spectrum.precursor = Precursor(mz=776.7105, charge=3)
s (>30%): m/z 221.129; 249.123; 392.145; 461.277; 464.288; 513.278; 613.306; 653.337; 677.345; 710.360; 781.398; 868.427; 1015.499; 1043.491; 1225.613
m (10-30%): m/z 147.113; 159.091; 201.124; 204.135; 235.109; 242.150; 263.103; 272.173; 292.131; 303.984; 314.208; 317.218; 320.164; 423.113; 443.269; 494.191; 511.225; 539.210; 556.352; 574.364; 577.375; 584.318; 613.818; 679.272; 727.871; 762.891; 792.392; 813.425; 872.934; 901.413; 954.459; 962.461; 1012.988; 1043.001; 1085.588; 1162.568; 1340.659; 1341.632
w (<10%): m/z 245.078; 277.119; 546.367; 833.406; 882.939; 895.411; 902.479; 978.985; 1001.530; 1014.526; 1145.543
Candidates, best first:
1) TFATYGYALDPSLDNHQVSTK (90%)
Calculated mass: 2327.1070 Da; Explained intensity: 19%; Bonds covered: 9 of 20; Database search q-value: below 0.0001; Protein match: Pre-mRNA-processing factor 17 (CDC40, F1MBS9); Taxon: Bos taurus; Precursor neutral mass: 2327.110 Da
What each peak is:
147.113: y1+
813.425: y7+
1225.613: y11+
613.306: y11++
1340.659: y12+
762.891: y14++
872.934: y16++
954.459: y17++
249.123: b2+
320.164: b3+
221.129: a2+

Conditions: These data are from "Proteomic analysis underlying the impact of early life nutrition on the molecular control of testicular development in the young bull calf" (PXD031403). Species of origin: Bos taurus. Protease for the digest: trypsin. Mass spectrometer: Q Exactive. Fragmentation method: HCD.